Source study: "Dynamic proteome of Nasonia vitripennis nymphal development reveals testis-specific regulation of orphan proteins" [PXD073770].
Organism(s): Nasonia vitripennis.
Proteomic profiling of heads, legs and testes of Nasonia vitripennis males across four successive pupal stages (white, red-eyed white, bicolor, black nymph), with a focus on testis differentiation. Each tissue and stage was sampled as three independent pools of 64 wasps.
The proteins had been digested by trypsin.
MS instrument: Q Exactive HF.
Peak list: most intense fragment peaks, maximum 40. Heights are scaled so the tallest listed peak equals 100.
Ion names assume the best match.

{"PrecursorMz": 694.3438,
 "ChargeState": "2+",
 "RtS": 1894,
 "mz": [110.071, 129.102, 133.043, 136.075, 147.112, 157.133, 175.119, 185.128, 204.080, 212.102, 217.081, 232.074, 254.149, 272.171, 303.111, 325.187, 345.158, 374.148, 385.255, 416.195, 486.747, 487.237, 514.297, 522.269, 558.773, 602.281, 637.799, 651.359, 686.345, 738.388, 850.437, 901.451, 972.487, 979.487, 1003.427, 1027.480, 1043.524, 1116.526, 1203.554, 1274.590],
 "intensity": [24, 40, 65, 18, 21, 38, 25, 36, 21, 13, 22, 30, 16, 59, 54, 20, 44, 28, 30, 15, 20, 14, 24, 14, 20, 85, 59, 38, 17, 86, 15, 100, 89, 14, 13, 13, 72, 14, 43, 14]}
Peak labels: y1+ +R at 175.119 | y2+ +P at 272.171 | y3+ +L at 385.255 | y4+ +E at 514.297 | y5+ +H at 651.359 | y6+ +S at 738.388 | y7+ +Y at 901.451 | y8+ +A at 972.487 | y8++ at 486.747 | y9+ +A at 1043.524 | y9++ at 522.269 | y10+ +C(cam) at 1203.554 | y10++ at 602.281 | y11+ +A at 1274.590 | y11++ at 637.799 | b2+ +IA at 185.128 | b3+ +C(cam) at 345.158 | b4+ +A at 416.195 | b5+ +A at 487.237 | b9+ at 1003.427 | a2+ at 157.133 | int AC(cam)-CO at 204.080 | int AC(cam) at 232.074 | int AC(cam)A at 303.111 | int AC(cam)AA at 374.148 | imm(H) at 110.071 | imm(C(cam)) at 133.043 | imm(Y) at 136.075
Ranked matches:
1. IAC(cam)AAYSHELPR | 0.99
PTMs: carbamidomethylation on C3; Monoisotopic mass: 1386.6714 Da; Precursor error: +1.2 ppm; Matched intensity: 84%; Bonds covered: 11 of 11; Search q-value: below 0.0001; Protein: Large ribosomal subunit protein uL18 (A0A7M7GB40); Residues: 74-85; Residues whose order the peaks leave open: none